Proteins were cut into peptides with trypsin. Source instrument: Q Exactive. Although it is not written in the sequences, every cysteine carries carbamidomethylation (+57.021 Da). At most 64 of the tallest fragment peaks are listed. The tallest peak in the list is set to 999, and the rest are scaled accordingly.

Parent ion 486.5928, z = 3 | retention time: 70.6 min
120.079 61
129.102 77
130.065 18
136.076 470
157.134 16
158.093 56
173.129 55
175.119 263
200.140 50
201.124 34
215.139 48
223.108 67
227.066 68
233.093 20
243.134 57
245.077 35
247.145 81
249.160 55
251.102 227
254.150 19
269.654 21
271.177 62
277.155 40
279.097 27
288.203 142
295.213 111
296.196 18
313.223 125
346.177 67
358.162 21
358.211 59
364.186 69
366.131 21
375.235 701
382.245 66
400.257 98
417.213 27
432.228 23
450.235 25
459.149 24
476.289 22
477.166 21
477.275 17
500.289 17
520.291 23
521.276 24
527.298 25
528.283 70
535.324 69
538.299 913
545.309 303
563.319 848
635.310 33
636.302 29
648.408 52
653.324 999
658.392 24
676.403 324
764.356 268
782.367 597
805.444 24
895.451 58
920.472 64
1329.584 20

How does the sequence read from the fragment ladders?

Since the precursor at m/z 486.5928 has charge 3+, its neutral mass is 1456.757 Da.

y series, C-terminal end first, starting from the mass of water plus a proton (19.018):
y1 175.119: +156.101 = R
y2 288.203: +113.084 = L/I
y3 375.235: +87.032 = S
y4 538.299: +163.064 = Y
y5 653.324: +115.025 = D
y6 782.367: +129.043 = E
y7 895.451: +113.084 = L/I
Remainder from the last y ion to MH+: 562.31 = an unread stretch

b ladder (N-terminus first), start = proton (1.007):
b2 200.140: +199.133 = a gap that could be A + K
b3 313.223: +113.083 = L/I
b4 400.257: +87.034 = S
b5 563.319: +163.062 = Y
b6 676.403: +113.084 = L/I
b7 805.444: +129.041 = E
b8 920.472: +115.028 = D

Together the steps give {199.133}LSYLEDYSLR, with each open stretch written as its mass. L is written for L/I.

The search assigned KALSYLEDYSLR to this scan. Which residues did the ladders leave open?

KA weighs 199.132, for the gap of 199.133.
The peptide's calculated mass is 1456.756 Da.

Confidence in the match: firm
Ion assignments: [(175.119, "y1"), (288.203, "y2"), (375.235, "y3"), (538.299, "y4"), (269.654, "y4++"), (653.324, "y5"), (782.367, "y6"), (895.451, "y7"), (200.140, "b2"), (313.223, "b3"), (400.257, "b4"), (563.319, "b5"), (676.403, "b6"), (805.444, "b7"), (920.472, "b8"), (158.093, "y1-NH3"), (271.177, "y2-NH3"), (358.211, "y3-NH3"), (520.291, "y4-H2O"), (521.276, "y4-NH3"), (635.310, "y5-H2O"), (636.302, "y5-NH3"), (764.356, "y6-H2O"), (295.213, "b3-H2O"), (296.196, "b3-NH3"), (382.245, "b4-H2O"), (545.309, "b5-H2O"), (658.392, "b6-H2O"), (535.324, "a5"), (648.408, "a6"), (173.129, "int LS-CO"), (201.124, "int LS"), (215.139, "int LE-CO"), (223.108, "int SY-CO"), (227.066, "int ED-H2O"), (233.093, "int SY-H2O"), (243.134, "int LE"), (245.077, "int ED"), (249.160, "int YL-CO"), (251.102, "int SY"), (277.155, "int YL"), (279.097, "int DY"), (346.177, "int LSY-H2O"), (358.162, "int LED"), (364.186, "int LSY"), (366.131, "int DYS"), (136.076, "immonium Y")]